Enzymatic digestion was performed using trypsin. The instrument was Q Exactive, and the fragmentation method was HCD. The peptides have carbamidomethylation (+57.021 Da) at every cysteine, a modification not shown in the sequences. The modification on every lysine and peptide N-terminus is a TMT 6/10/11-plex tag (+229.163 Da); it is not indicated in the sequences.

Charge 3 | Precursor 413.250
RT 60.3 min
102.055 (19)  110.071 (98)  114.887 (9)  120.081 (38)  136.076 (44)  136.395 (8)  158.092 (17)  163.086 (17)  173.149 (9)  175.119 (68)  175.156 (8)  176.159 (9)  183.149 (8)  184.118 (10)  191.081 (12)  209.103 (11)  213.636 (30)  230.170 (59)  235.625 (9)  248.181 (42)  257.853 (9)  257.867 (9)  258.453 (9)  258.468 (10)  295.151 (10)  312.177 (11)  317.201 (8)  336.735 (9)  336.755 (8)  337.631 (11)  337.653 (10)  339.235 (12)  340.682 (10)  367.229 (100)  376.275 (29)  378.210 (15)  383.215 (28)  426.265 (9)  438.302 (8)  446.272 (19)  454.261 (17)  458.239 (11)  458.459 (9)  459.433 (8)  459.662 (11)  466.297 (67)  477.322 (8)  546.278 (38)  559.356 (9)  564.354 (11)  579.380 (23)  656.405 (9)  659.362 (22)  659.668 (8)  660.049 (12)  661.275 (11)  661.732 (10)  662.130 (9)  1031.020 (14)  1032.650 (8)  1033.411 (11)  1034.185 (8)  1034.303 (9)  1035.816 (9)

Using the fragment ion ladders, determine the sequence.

The precursor is at m/z 413.250, its charge is 3+, and its neutral mass is 1236.728 Da.

y series read C-terminus first; origin at water plus a proton (19.018):
y1 175.119: +156.101 = R
y2 312.177: +137.058 = H
y3 383.215: +71.038 = A
y4 546.278: +163.063 = Y
y5 659.362: +113.084 = L/I
Between the last y ion and the whole peptide (MH+): 578.37 = an unread stretch

b series, read from the N-terminus, beginning at a proton (1.007):
b1 367.229: +366.222 = H with the terminal +229.16
b2 466.297: +99.068 = V
b3 579.380: +113.083 = L/I

HVLLYAHR matches; calculated mass 1236.729 Da. The ladders do not distinguish L from I.

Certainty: 99%
Ions assigned: b1+ at 367.229; imm H at 110.071; y1+ at 175.119; b2+ at 466.297; whole tag at 230.170; imm Y at 136.076; y4+ at 546.278; y3+ at 383.215; b3+ at 579.380; y5+ at 659.362; y1-NH3+ at 158.092; y6-NH3++ at 378.210; a1+ at 339.235; y2+ at 312.177; int(AH) at 209.103; y2-NH3+ at 295.151; b1++ at 184.118; a2+ at 438.302